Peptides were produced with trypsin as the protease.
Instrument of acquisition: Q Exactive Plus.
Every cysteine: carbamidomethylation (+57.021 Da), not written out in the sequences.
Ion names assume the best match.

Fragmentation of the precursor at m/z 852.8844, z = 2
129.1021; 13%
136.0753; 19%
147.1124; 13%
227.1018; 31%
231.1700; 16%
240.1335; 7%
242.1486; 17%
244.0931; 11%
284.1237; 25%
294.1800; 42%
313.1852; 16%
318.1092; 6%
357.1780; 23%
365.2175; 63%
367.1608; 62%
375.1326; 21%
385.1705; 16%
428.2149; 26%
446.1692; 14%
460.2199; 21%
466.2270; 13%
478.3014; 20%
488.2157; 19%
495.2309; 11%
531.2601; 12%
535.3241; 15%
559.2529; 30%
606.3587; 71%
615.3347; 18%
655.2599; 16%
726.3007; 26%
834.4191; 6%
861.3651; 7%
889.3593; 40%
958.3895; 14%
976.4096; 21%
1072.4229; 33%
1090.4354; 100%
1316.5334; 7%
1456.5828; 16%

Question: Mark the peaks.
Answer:
231.1700: y2+ +VL
615.3347: y6+
495.2309: b5+
655.2599: b6+ +C
726.3007: b7+ +A
889.3593: b8+ +Y
1090.4354: b10+ +SN
1316.5334: b12+ +PE
958.3895: b9-H2O+
1072.4229: b10-H2O+
1456.5828: b14-H2O+
861.3651: a8+
284.1237: PEG internal
385.1705: PEGT internal
136.0753: imm. Y

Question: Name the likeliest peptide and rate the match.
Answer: AAHSQCAYSNPEGTVL
ID confidence: 99%

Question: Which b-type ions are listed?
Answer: b5, b6, b7, b8, b10 and b12.

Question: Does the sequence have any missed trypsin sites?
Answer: It has none.